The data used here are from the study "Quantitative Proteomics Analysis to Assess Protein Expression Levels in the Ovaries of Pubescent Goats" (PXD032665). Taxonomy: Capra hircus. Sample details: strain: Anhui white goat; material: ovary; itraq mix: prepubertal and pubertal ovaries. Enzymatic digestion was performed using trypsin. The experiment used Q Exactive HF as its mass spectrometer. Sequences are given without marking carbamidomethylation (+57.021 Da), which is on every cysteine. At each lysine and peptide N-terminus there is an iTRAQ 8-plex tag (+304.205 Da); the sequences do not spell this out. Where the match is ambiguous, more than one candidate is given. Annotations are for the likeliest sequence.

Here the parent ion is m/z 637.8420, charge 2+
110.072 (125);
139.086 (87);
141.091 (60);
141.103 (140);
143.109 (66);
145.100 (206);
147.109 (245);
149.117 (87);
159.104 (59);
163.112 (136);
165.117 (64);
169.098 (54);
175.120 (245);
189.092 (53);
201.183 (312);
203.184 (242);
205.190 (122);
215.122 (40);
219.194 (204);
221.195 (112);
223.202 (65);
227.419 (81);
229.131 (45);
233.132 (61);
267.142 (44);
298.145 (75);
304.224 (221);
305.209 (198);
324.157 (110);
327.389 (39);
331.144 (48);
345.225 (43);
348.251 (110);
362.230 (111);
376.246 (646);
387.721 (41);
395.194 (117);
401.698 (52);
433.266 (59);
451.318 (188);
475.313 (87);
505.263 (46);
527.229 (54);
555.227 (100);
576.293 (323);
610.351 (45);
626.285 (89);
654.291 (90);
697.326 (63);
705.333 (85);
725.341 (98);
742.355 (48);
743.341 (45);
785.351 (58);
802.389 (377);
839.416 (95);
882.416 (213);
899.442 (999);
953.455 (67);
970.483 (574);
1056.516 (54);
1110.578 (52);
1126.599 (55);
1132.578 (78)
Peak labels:
175.12 y1
345.23 y3
576.29 y5
705.33 y6
802.39 y7
401.70 y7^2
899.44 y8
229.13 y2-17
882.42 y8-17
324.16 internal PPE
331.14 internal ACV
395.19 internal PPEA
555.23 internal PPEAC
654.29 internal PPEACV
Best hit: APPEACVAR (99%)
Modifications: only the fixed ones
Calculated monoisotopic mass: 1273.6756 Da
Mass error: -4.8 ppm
Stretches of unproven order: A5-C6, V7-A8